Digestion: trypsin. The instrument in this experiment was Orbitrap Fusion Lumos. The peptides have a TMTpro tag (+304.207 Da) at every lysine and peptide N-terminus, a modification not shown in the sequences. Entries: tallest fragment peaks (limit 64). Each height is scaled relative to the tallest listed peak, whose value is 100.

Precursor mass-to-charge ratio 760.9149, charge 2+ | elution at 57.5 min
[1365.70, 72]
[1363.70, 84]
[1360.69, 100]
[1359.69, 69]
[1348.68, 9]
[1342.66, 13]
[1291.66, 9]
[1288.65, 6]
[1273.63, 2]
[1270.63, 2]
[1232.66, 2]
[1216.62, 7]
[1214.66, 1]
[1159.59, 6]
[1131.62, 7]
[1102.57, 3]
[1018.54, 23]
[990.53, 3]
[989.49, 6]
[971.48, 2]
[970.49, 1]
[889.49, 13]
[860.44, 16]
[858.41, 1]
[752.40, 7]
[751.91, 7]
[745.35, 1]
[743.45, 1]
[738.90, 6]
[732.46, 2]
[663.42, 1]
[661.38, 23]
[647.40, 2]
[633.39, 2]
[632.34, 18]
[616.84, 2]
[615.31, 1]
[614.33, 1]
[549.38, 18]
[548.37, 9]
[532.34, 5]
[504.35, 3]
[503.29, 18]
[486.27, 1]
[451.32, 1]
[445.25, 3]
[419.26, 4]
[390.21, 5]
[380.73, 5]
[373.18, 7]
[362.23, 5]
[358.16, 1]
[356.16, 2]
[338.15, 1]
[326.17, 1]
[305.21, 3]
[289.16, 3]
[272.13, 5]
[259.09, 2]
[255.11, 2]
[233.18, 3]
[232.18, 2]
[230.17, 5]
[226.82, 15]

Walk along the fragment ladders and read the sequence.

The 2+ precursor at m/z 760.9149 corresponds to a neutral mass of 1519.815 Da.

From the C-terminus, the y series, with water plus one proton (19.018) as its origin:
y2 289.16: +270.14 = perhaps N + R (order unknown)
y3 390.21: +101.05 = T
y4 503.29: +113.08 = L/I
y5 632.34: +129.05 = E
y7 860.44: +228.10 = perhaps D + L/I, or E + V, or M + P, or N + N (order unknown)
y8 989.49: +129.05 = E
y9 1102.57: +113.08 = L/I
y10 1159.59: +57.02 = G
End of the y ladder to MH+: 361.23 = G with the terminal +304.21

Stepping through the b ions from the N-terminus, beginning from a proton (1.007):
b1 362.23: +361.22 = G with the terminal +304.21
b2 419.26: +57.03 = G
b3 532.34: +113.08 = L/I
b4 661.38: +129.04 = E
b6 889.49: +228.11 = perhaps D + L/I, or E + V, or M + P (order unknown)
b7 1018.54: +129.05 = E
b8 1131.62: +113.08 = L/I
b9 1232.66: +101.04 = T
Beyond the last b ion, up to the whole peptide (MH+, less water): 270.15 = perhaps N + R (order unknown)

These singly charged ions give only part of the sequence: GGLE{228.11}ELT{270.14}. L is written for L/I.

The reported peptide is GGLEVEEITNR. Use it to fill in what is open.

VE weighs 228.111, for the gap of 228.11.
NR weighs 270.144, for the gap of 270.14.
Whole peptide: calculated 1519.817 Da, measured 1519.815.

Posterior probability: 0.99
Peak assignments: 272.13 -> y2-NH3 | 289.16 -> y2 | 305.21 -> tag ion | 358.16 -> internal EVE | 362.23 -> b1 | 373.18 -> y3-NH3 | 390.21 -> y3 | 419.26 -> b2 | 486.27 -> y4-NH3 | 503.29 -> y4 | 504.35 -> a3 | 532.34 -> b3 | 614.33 -> y5-H2O | 615.31 -> y5-NH3 | 632.34 -> y5 | 633.39 -> a4 | 661.38 -> b4 | 751.91 -> parent-H2O^2 | 752.40 -> parent-NH3^2 | 860.44 -> y7 | 889.49 -> b6 | 971.48 -> y8-H2O | 989.49 -> y8 | 1018.54 -> b7 | 1102.57 -> y9 | 1131.62 -> b8 | 1159.59 -> y10 | 1214.66 -> b9-H2O | 1232.66 -> b9